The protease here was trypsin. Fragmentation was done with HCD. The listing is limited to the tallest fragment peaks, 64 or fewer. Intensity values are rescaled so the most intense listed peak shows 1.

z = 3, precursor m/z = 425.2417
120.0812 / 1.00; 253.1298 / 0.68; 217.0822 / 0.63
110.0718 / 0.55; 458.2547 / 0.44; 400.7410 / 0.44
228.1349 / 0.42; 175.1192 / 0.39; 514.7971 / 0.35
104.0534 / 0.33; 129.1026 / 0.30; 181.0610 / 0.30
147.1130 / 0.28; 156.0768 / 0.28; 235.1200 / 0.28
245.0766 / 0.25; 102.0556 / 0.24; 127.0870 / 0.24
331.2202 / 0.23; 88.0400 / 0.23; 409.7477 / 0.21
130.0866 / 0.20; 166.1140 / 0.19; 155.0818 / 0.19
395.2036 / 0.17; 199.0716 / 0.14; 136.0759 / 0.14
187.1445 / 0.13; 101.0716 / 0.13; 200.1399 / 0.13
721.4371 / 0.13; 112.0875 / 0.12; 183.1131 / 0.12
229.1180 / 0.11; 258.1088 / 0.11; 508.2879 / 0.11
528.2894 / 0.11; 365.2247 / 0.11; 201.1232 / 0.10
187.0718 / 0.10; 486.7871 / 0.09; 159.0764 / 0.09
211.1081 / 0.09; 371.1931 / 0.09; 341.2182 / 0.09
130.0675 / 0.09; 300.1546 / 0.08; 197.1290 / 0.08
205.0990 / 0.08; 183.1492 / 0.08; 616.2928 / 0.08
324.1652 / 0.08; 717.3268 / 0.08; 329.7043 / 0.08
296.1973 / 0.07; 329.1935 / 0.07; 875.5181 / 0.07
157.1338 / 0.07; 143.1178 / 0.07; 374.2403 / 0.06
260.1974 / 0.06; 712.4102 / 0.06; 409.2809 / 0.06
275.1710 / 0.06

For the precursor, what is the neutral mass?
The neutral mass is 1272.703 Da, from (m/z − 1.00728) × 3.

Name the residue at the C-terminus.
Lysine, K.

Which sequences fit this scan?
  FGPPGPPIHVGAK (prob. 0.99)

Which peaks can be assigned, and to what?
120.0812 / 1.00 Imm-F; 253.1298 / 0.68 none; 217.0822 / 0.63 none
110.0718 / 0.55 Imm-H; 458.2547 / 0.44 none; 400.7410 / 0.44 none
228.1349 / 0.42 internal VGA; 175.1192 / 0.39 none; 514.7971 / 0.35 none
104.0534 / 0.33 none; 129.1026 / 0.30 y1-18; 181.0610 / 0.30 none
147.1130 / 0.28 y1; 156.0768 / 0.28 none; 235.1200 / 0.28 none
245.0766 / 0.25 none; 102.0556 / 0.24 none; 127.0870 / 0.24 none
331.2202 / 0.23 none; 88.0400 / 0.23 none; 409.7477 / 0.21 y8^2
130.0866 / 0.20 y1-17; 166.1140 / 0.19 none; 155.0818 / 0.19 none
395.2036 / 0.17 none; 199.0716 / 0.14 none; 136.0759 / 0.14 none
187.1445 / 0.13 none; 101.0716 / 0.13 none; 200.1399 / 0.13 y2-18
721.4371 / 0.13 y7; 112.0875 / 0.12 none; 183.1131 / 0.12 none
229.1180 / 0.11 none; 258.1088 / 0.11 none; 508.2879 / 0.11 none
528.2894 / 0.11 none; 365.2247 / 0.11 none; 201.1232 / 0.10 y2-17
187.0718 / 0.10 none; 486.7871 / 0.09 y10^2; 159.0764 / 0.09 none
211.1081 / 0.09 none; 371.1931 / 0.09 none; 341.2182 / 0.09 none
130.0675 / 0.09 none; 300.1546 / 0.08 none; 197.1290 / 0.08 none
205.0990 / 0.08 b2; 183.1492 / 0.08 none; 616.2928 / 0.08 none
324.1652 / 0.08 none; 717.3268 / 0.08 none; 329.7043 / 0.08 none
296.1973 / 0.07 none; 329.1935 / 0.07 none; 875.5181 / 0.07 y9
157.1338 / 0.07 none; 143.1178 / 0.07 none; 374.2403 / 0.06 y4
260.1974 / 0.06 none; 712.4102 / 0.06 none; 409.2809 / 0.06 none
275.1710 / 0.06 y3

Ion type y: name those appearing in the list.
y1, y3, y4, y7, y8, y9 and y10.

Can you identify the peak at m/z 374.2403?
The ion observed at m/z 374.2403 is y4. It represents the last 4 residues (VGAK), charge 1+.

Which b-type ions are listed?
b2.